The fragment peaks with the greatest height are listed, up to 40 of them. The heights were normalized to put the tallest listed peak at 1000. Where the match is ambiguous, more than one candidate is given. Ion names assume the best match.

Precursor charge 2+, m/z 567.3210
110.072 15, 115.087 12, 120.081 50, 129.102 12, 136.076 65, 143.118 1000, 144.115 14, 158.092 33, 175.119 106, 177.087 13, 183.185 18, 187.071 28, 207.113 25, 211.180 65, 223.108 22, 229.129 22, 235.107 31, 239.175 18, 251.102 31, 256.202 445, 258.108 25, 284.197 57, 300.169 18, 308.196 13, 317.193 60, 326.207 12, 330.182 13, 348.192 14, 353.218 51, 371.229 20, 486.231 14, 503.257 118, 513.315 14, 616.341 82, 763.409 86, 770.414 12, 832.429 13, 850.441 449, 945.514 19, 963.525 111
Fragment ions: 175.119 is y1; 317.193 is y3; 503.257 is y5; 616.341 is y6; 763.409 is y7; 850.441 is y8; 963.525 is y9; 284.197 is b2; 371.229 is b3; 158.092 is y1-NH3; 229.129 is y2-NH3; 300.169 is y3-NH3; 486.231 is y5-NH3; 832.429 is y8-H2O; 945.514 is y9-H2O; 353.218 is b3-H2O; 143.118 is a1; 256.202 is a2; 187.071 is internal-GE; 207.113 is internal-SF-CO; 235.107 is internal-SF; 258.108 is internal-GEA; 330.182 is internal-LSF-H2O; 348.192 is internal-LSF; 120.081 is imm F
Interpretation: [+57.0215]-LLSFLGEAAR [85%]
Molecular formula: C51H84N14O15
Monoisotopic mass: 1132.6241 Da
Bonds covered: 7 of 9
Stretches of unproven order: G6-E7

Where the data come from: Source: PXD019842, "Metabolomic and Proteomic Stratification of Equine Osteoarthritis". The biological source of the sample is Equus caballus. Sample conditions: material: synovial fluid; extract: ProteoMiner depleted. Proteolysis: trypsin. Analysis was carried out on Q Exactive.